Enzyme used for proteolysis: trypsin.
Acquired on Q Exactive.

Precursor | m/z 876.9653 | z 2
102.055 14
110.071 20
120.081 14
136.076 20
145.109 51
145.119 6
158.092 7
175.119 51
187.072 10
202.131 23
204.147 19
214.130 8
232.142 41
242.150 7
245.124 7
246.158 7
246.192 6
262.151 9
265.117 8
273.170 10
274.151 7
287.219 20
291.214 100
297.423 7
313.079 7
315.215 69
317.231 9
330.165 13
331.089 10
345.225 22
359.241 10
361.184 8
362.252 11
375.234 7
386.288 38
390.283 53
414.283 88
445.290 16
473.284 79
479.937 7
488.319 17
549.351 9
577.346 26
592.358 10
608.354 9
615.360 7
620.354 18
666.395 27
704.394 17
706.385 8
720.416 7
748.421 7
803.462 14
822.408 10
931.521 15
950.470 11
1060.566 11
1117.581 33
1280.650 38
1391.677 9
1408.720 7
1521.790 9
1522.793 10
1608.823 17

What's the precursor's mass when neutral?
Result 1751.916 Da; calc: (m/z − 1.00728) × 2.

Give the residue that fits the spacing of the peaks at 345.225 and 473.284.
A gap of 128.059 fits glutamine (Q), residue mass 128.059.

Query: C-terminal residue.
Arginine, i.e. R.

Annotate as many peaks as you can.
mz,ion
102.055,Imm-E
136.076,Imm-Y
145.109,intact tag
158.092,y1-NH3
175.119,y1
204.147,a1
232.142,b1
245.124,y2-NH3
262.151,y2
317.231,a2
330.165,int(SEI)
345.225,b2
375.234,y3
445.290,a3
473.284,b3
488.319,y4
704.394,y6
803.462,y7
822.408,b6
931.521,y8
950.470,b7
1060.566,y9
1117.581,y10
1280.650,y11
1391.677,y12-NH3
1521.790,y13
1522.793,y13 M+1

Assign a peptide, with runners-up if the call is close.
1. (itraq4)-SLQYGEQVSEILSR (high)

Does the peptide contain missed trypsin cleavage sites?
No missed cleavages.